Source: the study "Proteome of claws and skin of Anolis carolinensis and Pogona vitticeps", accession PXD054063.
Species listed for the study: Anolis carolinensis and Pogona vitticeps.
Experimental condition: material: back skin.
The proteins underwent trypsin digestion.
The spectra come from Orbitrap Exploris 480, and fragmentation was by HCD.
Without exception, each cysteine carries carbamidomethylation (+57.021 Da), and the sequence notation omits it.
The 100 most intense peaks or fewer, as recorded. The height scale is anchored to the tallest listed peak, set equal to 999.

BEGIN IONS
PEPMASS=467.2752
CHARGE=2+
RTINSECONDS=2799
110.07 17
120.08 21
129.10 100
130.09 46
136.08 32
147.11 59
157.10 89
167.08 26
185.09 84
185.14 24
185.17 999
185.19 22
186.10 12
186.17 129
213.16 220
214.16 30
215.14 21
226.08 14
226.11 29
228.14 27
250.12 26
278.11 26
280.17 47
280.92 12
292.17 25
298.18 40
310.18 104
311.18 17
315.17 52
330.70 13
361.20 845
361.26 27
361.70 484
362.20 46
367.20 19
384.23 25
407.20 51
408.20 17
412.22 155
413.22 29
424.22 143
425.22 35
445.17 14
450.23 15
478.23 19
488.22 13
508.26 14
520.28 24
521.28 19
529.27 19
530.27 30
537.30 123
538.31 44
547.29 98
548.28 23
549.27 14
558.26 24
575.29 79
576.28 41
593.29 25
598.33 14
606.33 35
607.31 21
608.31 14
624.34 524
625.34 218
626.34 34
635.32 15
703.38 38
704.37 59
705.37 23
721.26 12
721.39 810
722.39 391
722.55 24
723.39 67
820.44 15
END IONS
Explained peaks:
mz,ion
147.11,y1
310.18,y2
424.22,y3
537.30,y4
624.34,y5
721.39,y6
361.20,y6^2
213.16,b2
129.10,y1-H2O
130.09,y1-NH3
292.17,y2-H2O
407.20,y3-NH3
520.28,y4-NH3
606.33,y5-H2O
607.31,y5-NH3
703.38,y6-H2O
704.37,y6-NH3
185.17,a2
157.10,internal PS-CO
167.08,internal PS-H2O
185.09,internal PS
228.14,internal LN
250.12,internal NY-CO
278.11,internal NY
280.17,internal PSL-H2O
298.18,internal PSL
315.17,internal SLN
412.22,internal PSLN
478.23,internal SLNY
575.29,internal PSLNY
136.08,imm Y
186.17,a2 13C
214.16,b2 13C
311.18,y2 13C
361.70,y6^2 13C
362.20,y6^2 13C2
413.22,internal PSLN 13C
425.22,y3 13C
538.31,y4 13C
576.28,internal PSLNY 13C
608.31,y5-NH3 13C
625.34,y5 13C
626.34,y5 13C2
705.37,y6-NH3 13C
722.39,y6 13C
723.39,y6 13C2
Putative peptide: LVPSLNYK (confidence 0.99)
Mods: none
Chemical formula: C44H72N10O12
Calculated monoisotopic mass: 932.5331 Da
Precursor error: +2.9 ppm
Share of listed intensity explained: 91%
Bonds covered: 6 of 7
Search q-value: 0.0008
Source protein: Titin (TTN, A0ABM5EUM0)
Residues: 15417-15424
Taxon: Pogona vitticeps
Observed mass: 932.536 Da
Order not shown by the fragments: L1-V2